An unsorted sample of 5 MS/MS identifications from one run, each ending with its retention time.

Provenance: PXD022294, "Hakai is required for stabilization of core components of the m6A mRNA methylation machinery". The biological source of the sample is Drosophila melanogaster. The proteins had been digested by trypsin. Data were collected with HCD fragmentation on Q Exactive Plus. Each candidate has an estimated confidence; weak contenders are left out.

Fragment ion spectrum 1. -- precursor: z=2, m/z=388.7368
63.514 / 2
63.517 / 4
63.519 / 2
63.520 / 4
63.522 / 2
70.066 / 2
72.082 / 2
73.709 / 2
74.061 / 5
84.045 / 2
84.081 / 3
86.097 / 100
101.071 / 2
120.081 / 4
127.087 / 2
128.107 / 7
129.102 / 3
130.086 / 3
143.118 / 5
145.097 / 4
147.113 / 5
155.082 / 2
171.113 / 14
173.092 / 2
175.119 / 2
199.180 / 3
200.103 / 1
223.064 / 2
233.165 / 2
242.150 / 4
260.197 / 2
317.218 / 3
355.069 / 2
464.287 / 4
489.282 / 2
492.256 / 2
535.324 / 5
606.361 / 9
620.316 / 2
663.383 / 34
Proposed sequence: LGAAFGLK (high)
Annotation:
imm L/I	86.097
y7	663.383
b2	171.113
y6	606.361
a2	143.118
y5	535.324
y1	147.113
imm F	120.081
y4	464.287
b3	242.150
y3	317.218
y1-H2O	129.102
imm K-NH3	84.081
y1-NH3	130.086
y2	260.197
internal GAA	200.103
RT: 102.1 min

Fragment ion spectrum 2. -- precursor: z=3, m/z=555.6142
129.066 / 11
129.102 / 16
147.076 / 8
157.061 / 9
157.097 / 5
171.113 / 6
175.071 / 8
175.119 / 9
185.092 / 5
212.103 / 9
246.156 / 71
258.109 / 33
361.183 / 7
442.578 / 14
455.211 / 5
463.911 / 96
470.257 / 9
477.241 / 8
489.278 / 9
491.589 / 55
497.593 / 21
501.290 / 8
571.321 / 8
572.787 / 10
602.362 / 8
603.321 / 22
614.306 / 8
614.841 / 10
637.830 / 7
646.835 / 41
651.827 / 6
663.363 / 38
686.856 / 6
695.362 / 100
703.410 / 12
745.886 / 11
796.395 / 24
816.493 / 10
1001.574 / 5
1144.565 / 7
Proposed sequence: SSTPSGM[Oxidation]GQLTIKDAR (high)
Annotation:
y13^2	695.362
y13^3	463.911
y2	246.156
y12^2	646.835
y13-CH4SO^2	663.363
b3-H2O	258.109
y11^2	603.321
y14^3	497.593
y6	703.410
y14^2	745.886
y7	816.493
y12-CH4SO^2	614.841
b2-H2O	157.061
y4	489.278
y1	175.119
a2	147.076
y5	602.362
y11-CH4SO^2	571.321
y9^2	501.290
b2	175.071
y3	361.183
y12-H2O^2	637.830
y9	1001.574
internal PS	185.092
internal PS-CO	157.097
RT: 64.3 min

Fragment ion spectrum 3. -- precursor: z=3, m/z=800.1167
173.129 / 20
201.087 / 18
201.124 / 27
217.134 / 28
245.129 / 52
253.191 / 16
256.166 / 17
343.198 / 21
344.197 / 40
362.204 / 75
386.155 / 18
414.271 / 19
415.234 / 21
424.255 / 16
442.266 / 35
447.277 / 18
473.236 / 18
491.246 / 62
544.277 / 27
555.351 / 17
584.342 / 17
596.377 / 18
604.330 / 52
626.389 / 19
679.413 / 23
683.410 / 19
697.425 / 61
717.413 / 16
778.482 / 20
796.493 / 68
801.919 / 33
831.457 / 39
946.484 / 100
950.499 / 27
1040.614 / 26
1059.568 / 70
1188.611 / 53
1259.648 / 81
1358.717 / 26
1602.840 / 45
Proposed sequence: VTAGLIAAVPFVAEIDNLLESQK (fairly high)
Annotation:
y8	946.484
y11	1259.648
y3	362.204
y9	1059.568
b9	796.493
y4	491.246
b8	697.425
y10	1188.611
internal PF	245.129
y5	604.330
y14	1602.840
internal VPF	344.197
y7	831.457
b5	442.266
y14^2	801.919
internal PF-CO	217.134
b2	201.124
internal PFVAE	544.277
b11	1040.614
y12	1358.717
b8-H2O	679.413
internal AVPF	415.234
internal TAGL	343.198
b9-H2O	778.482
a2	173.129
b7	626.389
a5	414.271
internal AE	201.087
y4-H2O	473.236
b6	555.351
internal IAA	256.166
y6	717.413
b5-H2O	424.255
RT: 218.7 min

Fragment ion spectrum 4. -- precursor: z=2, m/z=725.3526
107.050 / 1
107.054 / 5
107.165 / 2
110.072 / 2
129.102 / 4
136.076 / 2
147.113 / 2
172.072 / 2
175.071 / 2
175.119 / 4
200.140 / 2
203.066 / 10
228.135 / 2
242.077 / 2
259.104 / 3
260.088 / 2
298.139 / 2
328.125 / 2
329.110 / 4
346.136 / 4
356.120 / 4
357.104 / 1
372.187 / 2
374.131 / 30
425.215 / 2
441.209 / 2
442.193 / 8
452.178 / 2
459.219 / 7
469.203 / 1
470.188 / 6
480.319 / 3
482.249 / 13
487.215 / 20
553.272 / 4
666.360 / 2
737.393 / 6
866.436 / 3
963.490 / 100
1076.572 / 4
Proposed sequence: DSGNIPEAIQSYR (high)
Annotation:
y8	963.490
b4	374.131
b5	487.215
y8^2	482.249
b2	203.066
a5	459.219
y6	737.393
b5-NH3	470.188
b4-H2O	356.120
y4	553.272
y1	175.119
a4	346.136
y9	1076.572
internal SGN	259.104
y7	866.436
a2	175.071
b3-H2O	242.077
b3	260.088
y5	666.360
y3	425.215
internal NI-CO	200.140
imm Y	136.076
internal SGNI	372.187
internal GN	172.072
internal NI	228.135
internal PEA	298.139
b4-NH3	357.104
b5-H2O	469.203
RT: 117.1 min

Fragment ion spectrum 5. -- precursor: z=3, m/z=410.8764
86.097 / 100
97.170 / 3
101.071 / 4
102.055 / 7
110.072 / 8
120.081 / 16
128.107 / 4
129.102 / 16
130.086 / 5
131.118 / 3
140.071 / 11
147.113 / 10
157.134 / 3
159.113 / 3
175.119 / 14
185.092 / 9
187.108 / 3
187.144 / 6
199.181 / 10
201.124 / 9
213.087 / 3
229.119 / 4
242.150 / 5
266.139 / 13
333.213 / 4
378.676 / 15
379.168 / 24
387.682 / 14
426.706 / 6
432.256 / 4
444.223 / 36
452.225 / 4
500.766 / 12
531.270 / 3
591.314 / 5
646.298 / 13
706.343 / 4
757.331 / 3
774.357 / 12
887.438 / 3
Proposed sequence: ETLLQDC[Nethylmaleimide]KR (high)
Annotation:
imm L/I	86.097
y6^2	444.223
y5-NH3^2	379.168
y5-H2O^2	378.676
y1	175.119
y5^2	387.682
y4	646.298
y3^2	266.139
y7^2	500.766
y5	774.357
a1	102.055
internal LQ	242.150
imm Q	101.071
b2-H2O	213.087
y6	887.438
y3	531.270
y5-NH3	757.331
RT: 87.3 min